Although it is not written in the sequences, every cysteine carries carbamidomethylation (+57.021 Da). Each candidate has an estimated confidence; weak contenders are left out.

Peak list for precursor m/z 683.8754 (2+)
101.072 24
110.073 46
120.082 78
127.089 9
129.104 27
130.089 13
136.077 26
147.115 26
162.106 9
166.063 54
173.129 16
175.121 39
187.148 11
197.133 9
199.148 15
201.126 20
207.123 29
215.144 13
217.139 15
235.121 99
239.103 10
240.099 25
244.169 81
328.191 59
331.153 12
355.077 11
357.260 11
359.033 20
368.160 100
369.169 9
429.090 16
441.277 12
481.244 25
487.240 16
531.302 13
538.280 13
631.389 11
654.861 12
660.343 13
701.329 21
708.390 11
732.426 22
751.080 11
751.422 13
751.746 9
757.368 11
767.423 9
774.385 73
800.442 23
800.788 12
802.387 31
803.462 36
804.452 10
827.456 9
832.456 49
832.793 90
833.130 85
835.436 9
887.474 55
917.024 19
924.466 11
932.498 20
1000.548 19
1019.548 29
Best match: LSFSEATASNLVK
Assignment confidence: fairly confident
Other contenders: none
Molecular formula: C60H99N15O21 | Theoretical neutral mass: 1365.7140 Da | Cleavages seen: 7 of 12 | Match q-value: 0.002 | Peptide ends: one end was not made by the enzyme
Fragment ions: 147.115: y1, 631.389: y6, 732.426: y7, 803.462: y8, 932.498: y9, 1019.548: y10, 201.126: b2, 129.104: y1-H2O, 130.089: y1-NH3, 173.129: a2, 120.082: imm(F)

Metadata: Sample organism: Homo sapiens. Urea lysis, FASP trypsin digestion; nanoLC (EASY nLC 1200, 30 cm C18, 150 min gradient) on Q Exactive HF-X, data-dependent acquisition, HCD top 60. Experimental condition: strain: HK-2; material: cells. Protein cleavage by trypsin. Fragmentation was carried out by HCD.